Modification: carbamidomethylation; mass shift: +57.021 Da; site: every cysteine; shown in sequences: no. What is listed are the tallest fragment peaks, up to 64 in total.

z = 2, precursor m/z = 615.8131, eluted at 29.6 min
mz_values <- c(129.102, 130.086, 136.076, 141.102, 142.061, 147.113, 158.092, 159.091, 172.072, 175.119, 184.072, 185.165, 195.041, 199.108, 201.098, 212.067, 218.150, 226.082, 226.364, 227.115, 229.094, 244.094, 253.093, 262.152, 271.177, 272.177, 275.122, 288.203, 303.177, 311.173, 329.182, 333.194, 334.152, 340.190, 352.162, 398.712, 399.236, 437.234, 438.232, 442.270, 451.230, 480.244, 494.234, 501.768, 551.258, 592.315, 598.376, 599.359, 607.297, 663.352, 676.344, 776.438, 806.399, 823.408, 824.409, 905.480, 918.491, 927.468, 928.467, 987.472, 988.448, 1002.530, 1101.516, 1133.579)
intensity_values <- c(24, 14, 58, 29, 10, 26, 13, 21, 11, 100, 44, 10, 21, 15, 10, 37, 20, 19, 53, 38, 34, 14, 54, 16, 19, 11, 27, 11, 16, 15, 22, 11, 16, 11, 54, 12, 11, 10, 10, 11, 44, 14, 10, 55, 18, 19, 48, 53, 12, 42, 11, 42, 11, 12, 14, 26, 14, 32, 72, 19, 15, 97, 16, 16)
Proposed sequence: NNPELACTLAK
ID confidence: very strong
Other possibilities: none
Mods: only the fixed ones; Formula: C51H87N15O18S; Error: +3.4 ppm; Explained intensity: 28%; Backbone bonds with an ion: 7 of 10; Protein match: 14-3-3 protein theta (YWHAQ, P27348); Precursor neutral mass: 1229.612 Da; Order taken from the database: C7-L9
Marked peaks:
m/z 1002.53: y9
m/z 501.77: y9(2+)
m/z 663.35: y6
m/z 776.44: y7
m/z 212.07: b2-17
m/z 229.09: b2
m/z 905.48: y8
m/z 147.11: y1
m/z 129.10: y1-18
m/z 218.15: y2
m/z 592.32: y5
m/z 130.09: y1-17
m/z 607.30: prec-17(2+)
m/z 340.19: internal PEL
m/z 201.10: a2

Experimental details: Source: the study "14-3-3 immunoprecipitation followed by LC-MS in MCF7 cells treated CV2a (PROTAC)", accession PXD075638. Derived from Homo sapiens. Recorded for this sample: strain: MCF7; material: cells; extract: pan-14-3-3 immunoprecipitation. Protease used: trypsin. The fragmentation method was HCD, and the measurements were made on Orbitrap Exploris 480.